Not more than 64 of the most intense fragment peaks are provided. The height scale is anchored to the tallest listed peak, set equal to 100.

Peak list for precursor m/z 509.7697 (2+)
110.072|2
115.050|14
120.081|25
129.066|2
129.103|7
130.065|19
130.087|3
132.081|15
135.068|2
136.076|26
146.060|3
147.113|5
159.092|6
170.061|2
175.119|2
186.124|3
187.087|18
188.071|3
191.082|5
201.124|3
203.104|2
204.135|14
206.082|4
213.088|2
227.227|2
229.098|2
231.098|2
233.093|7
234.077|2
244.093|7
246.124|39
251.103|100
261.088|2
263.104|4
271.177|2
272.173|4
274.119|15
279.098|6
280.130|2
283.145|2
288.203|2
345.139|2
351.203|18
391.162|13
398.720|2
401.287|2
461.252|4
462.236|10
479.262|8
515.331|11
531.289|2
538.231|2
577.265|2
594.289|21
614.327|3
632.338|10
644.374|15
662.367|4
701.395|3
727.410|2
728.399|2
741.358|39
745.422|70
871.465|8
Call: SWTENLRL
Confidence in the match: 0.99
Modified residues: none; Formula: C45H71N13O14; Intensity explained: 26%; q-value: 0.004; Organism: Danio rerio; Precursor neutral mass: 1017.525 Da; Peptide ends: one end was not made by the enzyme; Order not fixed by the main ion series: S1-W2, R7-L8
Explained peaks: 159.09 Imm-W, 246.12 a2, 271.18 y2-NH3, 274.12 b2, 288.20 y2, 345.14 int(TEN), 401.29 y3, 515.33 y4, 644.37 y5, 727.41 y6-H2O, 728.40 y6-NH3, 745.42 y6

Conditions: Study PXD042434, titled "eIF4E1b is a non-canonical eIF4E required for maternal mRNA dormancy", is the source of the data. Biological source: Danio rerio. Proteins were cut into peptides with trypsin. Fragmentation method: HCD.